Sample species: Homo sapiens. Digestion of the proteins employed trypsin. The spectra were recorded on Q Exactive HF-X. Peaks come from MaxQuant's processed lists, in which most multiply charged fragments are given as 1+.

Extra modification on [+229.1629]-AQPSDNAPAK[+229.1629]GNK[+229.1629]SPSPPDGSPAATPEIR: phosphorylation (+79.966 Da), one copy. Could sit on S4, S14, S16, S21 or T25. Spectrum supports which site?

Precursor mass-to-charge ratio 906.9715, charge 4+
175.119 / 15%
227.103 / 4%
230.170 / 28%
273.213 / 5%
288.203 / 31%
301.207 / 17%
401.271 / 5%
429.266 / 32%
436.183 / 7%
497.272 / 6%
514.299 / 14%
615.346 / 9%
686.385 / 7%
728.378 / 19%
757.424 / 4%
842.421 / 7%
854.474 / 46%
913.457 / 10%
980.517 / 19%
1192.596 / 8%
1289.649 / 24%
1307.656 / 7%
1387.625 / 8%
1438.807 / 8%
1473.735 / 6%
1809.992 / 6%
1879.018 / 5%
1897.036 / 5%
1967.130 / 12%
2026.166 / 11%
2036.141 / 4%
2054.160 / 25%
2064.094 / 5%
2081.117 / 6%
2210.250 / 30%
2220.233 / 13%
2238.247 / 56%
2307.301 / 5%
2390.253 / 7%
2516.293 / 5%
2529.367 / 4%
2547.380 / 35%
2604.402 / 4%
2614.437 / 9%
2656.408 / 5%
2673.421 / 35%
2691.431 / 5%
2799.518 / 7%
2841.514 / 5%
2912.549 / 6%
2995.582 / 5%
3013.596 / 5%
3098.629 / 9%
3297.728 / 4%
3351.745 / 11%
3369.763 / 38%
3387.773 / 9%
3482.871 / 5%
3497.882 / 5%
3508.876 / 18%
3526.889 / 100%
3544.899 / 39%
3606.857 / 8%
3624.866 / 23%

The modification sits at S21, so the peptide is [+229.1629]-AQPSDNAPAK[+229.1629]GNK[+229.1629]SPSPPDGS[+79.9663]PAATPEIR. What is seen for y5 at 615.346, y6 at 686.385 and y8 at 854.474 fits S21 and does not fit T25. S21, not S16, is consistent with y13 at 1387.625, b16 at 2238.247 and b19 at 2547.380. Compatible with b14 at 2054.160, b16 at 2238.247 and b19 at 2547.380: S21. Not compatible: S14.

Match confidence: 0.99
Explained peaks: 175.119 is y1, 288.203 is y2, 514.299 is y4, 615.346 is y5, 686.385 is y6, 757.424 is y7, 854.474 is y8, 1387.625 is y13, 301.207 is b1, 429.266 is b2, 728.378 is b5, 842.421 is b6, 913.457 is b7, 1438.807 is b10, 1967.130 is b13, 2054.160 is b14, 2238.247 is b16, 2547.380 is b19, 2604.402 is b20, 497.272 is y4-NH3, 1192.596 is y12-H3PO4, 1289.649 is y13-H3PO4, 1473.735 is y15-H3PO4, 2614.437 is y22-H3PO4, 2799.518 is y24-H3PO4, 3098.629 is y27-H3PO4, 2036.141 is b14-H2O, 2220.233 is b16-H2O, 2529.367 is b19-H2O, 2673.421 is b21-H3PO4, 2841.514 is b23-H3PO4, 2912.549 is b24-H3PO4, 3013.596 is b25-H3PO4, 273.213 is a1, 401.271 is a2, 2026.166 is a14, 2210.250 is a16, 3624.866 is prec, 227.103 is PE internal, 230.170 is tag ion